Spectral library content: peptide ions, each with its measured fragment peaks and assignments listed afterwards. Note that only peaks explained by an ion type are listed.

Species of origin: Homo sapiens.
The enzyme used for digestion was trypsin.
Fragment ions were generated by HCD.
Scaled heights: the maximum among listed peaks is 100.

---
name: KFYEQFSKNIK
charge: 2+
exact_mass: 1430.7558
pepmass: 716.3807
mz_values: [101.070, 120.080, 129.101, 130.086, 136.075, 147.112, 260.195, 276.169, 374.237, 589.360, 652.333, 707.375, 707.870, 736.433, 864.480, 1156.593, 1303.657]
intensity_values: [8, 23, 100, 12, 14, 21, 14, 8, 9, 8, 10, 10, 13, 11, 7, 18, 10]
assignment: ["imm Q", "imm F", "y1-18", "y1-17", "imm Y", "y1", "y2", "b2", "y3", "y5", "y10^2+", "p-18^2+", "p-17^2+", "y6", "y7", "y9", "y10"]
How sure: secure, 99%

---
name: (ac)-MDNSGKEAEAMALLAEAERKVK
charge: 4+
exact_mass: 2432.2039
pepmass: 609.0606
mz_values: [102.055, 104.053, 129.102, 130.086, 146.063, 147.112, 157.133, 174.057, 175.089, 185.128, 201.086, 203.084, 230.076, 465.770, 522.312, 578.853, 614.373, 679.891, 715.410, 730.456, 754.054, 779.932, 804.313, 815.447, 859.495, 879.971, 930.531, 1043.618]
intensity_values: [41, 100, 52, 13, 84, 19, 18, 66, 13, 14, 12, 17, 16, 23, 33, 37, 58, 30, 32, 16, 45, 13, 19, 14, 22, 15, 40, 19]
assignment: ["imm E", "imm M", "y1-18", "y1-17", "a1", "y1", "int AL-28", "b1", "int AM-28", "int AL", "int EA", "int AM", "int DN", "y8^2+", "y9^2+", "y10^2+", "y11^2+", "y12^2+", "y13^2+", "y6", "y21^3+", "y14^2+", "b7", "y15^2+", "y7", "y16^2+", "y8", "y9"]
How sure: secure, 99%

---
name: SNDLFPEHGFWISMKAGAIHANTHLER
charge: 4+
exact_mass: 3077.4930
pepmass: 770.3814
mz_values: [110.072, 120.081, 159.092, 175.119, 195.088, 201.123, 202.082, 300.082, 317.109, 364.162, 402.197, 430.193, 489.250, 554.299, 645.345, 655.353, 709.386, 754.330, 759.388, 759.724, 818.424, 818.923, 834.759, 840.432, 883.775, 884.114, 968.002, 977.490, 1070.051, 1090.572, 1218.626, 1289.677]
intensity_values: [21, 15, 6, 24, 6, 13, 31, 16, 100, 6, 14, 15, 19, 12, 21, 13, 13, 12, 17, 30, 22, 27, 28, 41, 7, 13, 11, 51, 19, 7, 7, 12]
assignment: ["imm H", "imm F", "imm W", "y1", "int HG", "int IS", "b2", "b3-17", "b3", "int PEH", "a4", "b4", "y8^2+", "y4", "y12^2+", "y5", "y13^2+", "int PEHGFW", "y20^3+", "y20^3+ isotope", "y15^2+", "y15^2+ isotope", "y22^3+", "y7", "y23^3+", "y23^3+ isotope", "y17^2+", "y8", "y19^2+", "y9", "y11", "y12"]
How sure: secure, 99%